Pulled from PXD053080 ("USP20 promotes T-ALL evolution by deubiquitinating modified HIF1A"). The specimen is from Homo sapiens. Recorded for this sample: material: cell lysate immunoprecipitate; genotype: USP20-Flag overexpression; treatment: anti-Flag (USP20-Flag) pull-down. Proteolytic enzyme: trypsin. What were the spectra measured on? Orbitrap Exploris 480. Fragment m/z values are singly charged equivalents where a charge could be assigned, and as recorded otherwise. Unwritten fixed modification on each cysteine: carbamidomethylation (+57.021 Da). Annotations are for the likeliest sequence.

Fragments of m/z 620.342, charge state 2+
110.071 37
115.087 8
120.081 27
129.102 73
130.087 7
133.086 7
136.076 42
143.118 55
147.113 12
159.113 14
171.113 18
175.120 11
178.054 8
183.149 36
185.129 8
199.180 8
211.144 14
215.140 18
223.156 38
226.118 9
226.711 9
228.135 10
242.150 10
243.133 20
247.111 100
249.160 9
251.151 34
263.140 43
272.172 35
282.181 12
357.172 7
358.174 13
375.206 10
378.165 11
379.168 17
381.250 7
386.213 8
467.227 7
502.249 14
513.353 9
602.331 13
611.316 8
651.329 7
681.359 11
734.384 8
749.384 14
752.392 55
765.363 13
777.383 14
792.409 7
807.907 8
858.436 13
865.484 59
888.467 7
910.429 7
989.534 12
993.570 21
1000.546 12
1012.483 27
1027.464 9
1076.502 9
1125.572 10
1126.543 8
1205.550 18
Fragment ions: 110.071 (imm H) | 223.156 (a2) | 247.111 (y2) | 251.151 (b2) | 358.174 (y3-NH3) | 375.206 (y3) | 467.227 (b4) | 681.359 (b6) | 734.384 (b7-H2O) | 752.392 (b7) | 865.484 (b8) | 989.534 (y9) | 993.570 (b9)
Possible peptides:
1) HITDTLALKPM | 99%
Modifications: none
Matched intensity: 34%
Bonds covered: 6 of 10
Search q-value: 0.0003
From protein: Threonine--tRNA ligase, mitochondrial (TARS2, Q9BW92)
Location: 397-407
Observed mass: 1238.669 Da
Peptide ends: one end was not made by the enzyme
Order not shown by the fragments: H1-I2, T3-D4, T5-L6, P10-M11